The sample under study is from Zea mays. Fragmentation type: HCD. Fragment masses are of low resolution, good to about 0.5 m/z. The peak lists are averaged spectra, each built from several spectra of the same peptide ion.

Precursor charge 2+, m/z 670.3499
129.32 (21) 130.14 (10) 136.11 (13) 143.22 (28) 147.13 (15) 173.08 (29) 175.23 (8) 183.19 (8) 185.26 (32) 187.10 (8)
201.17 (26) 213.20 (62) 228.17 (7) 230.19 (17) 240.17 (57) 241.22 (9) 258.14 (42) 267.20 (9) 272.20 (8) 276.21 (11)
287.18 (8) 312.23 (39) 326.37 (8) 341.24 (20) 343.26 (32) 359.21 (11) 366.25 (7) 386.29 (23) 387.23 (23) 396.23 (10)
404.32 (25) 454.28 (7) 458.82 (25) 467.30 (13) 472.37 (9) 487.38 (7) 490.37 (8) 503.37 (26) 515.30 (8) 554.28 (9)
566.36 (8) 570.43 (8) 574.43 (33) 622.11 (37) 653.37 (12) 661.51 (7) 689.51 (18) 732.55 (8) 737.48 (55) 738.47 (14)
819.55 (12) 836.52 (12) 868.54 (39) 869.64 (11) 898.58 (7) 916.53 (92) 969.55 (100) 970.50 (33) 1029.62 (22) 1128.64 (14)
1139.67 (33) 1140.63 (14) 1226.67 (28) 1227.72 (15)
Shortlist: {"ISGITMYAVQEK": 0.99}
Modifications: none | Formula: C59H98N14O19S | Intensity explained: 52% | Backbone bonds with an ion: 11 of 11 | Stretches of unproven order: none
Explained peaks:
| m/z | ion |
|---|---|
| 969.55 | y8 |
| 240.17 | b3-18 |
| 737.48 | y6 |
| 258.14 | b3 |
| 868.54 | y7 |
| 1139.67 | y10 |
| 574.43 | y5 |
| 970.50 | y8+i |
| 173.08 | a2 |
| 1226.67 | y11 |
| 503.37 | y4 |
| 201.17 | b2 |
| 404.32 | y3 |
| 386.29 | y3-18 |
| 230.19 | a3 |
| 147.13 | y1 |
| 1227.72 | y11+i |
| 1140.63 | y10+i |
| 738.47 | y6+i |
| 136.11 | imm Y |
| 819.55 | b8-18 |
| 869.64 | y7+i |
| 276.21 | y2 |
| 472.37 | b5 |
| 183.19 | b2-18 |
| 570.43 | y10^2 |
| 454.28 | b5-18 |
| 661.51 | parent-18^2 |